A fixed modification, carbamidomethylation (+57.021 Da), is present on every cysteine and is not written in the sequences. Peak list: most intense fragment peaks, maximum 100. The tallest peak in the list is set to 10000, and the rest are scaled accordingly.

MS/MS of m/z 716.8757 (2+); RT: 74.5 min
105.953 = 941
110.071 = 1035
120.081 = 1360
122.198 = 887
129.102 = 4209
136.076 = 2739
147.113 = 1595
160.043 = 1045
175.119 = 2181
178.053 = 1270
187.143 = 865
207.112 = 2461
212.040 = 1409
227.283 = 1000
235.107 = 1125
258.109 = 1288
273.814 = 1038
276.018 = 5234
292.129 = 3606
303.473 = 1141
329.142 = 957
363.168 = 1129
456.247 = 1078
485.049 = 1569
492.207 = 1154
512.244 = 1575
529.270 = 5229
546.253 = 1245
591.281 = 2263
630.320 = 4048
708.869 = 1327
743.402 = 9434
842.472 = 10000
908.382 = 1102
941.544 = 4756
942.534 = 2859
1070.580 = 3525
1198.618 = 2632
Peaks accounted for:
y1 +R: 175.119
y5: 529.270
y6 +T: 630.320
y7 +L: 743.402
y8 +V: 842.472
y9 +V: 941.544
y10 +E: 1070.580
b2 +AY: 235.107
b3 +G: 292.129
b4 +A: 363.168
b5 +E: 492.207
b6 +V: 591.281
y5-NH3: 512.244
a2: 207.112
GAE internal: 258.109
imm(Y): 136.076
Matches:
- AYGAEVVLTPGAER 0.99
Modified residues: none
Mass error: +0.7 ppm
Matched intensity: 61%
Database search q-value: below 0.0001
Species: Bacillus atrophaeus
Observed mass: 1431.737 Da
Residues whose order the peaks leave open: A1-Y2, P10-E13

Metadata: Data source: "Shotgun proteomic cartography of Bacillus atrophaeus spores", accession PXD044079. Taxon: Bacillus atrophaeus ATCC 9372. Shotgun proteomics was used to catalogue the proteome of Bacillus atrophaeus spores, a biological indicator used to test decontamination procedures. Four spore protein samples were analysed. The sample: strain: ATCC 9372; material: spores; extract: SDS-PAGE single band, trypsin digest. Digested with trypsin. Which instrument? Q Exactive HF.